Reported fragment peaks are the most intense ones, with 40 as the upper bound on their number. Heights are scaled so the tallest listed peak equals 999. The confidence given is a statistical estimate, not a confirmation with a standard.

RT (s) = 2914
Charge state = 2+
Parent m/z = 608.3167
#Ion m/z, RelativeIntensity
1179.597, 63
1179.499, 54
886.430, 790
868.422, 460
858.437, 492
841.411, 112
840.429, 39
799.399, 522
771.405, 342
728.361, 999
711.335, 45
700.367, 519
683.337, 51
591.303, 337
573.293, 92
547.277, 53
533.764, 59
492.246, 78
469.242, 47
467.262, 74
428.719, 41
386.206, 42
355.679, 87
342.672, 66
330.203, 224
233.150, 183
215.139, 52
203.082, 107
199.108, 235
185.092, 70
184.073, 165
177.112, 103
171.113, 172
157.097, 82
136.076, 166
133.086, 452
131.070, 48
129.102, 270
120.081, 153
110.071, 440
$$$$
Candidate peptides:
1) RWFTHASPTL (99%)
Residues the ladder does not order: R1-T4, T9-L10
Fragment assignments:
110.071 → imm H
120.081 → imm F
157.097 → SP-CO internal
171.113 → PT-CO internal
185.092 → SP internal
199.108 → PT internal
215.139 → y2-H2O
233.150 → y2
330.203 → y3
355.679 → b5-H2O++
492.246 → b8++
533.764 → b9-H2O++
573.293 → b4-H2O
591.303 → b4
700.367 → a5
711.335 → b5-NH3
728.361 → b5
771.405 → a6
799.399 → b6
858.437 → a7
868.422 → b7-H2O
886.430 → b7

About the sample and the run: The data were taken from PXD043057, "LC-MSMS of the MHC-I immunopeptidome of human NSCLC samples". Source organism: Homo sapiens. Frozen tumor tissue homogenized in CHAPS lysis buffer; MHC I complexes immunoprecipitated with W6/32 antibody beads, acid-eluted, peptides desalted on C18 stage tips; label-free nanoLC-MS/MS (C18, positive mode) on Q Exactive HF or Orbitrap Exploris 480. No enzymatic digestion preceded the measurement of these peptides.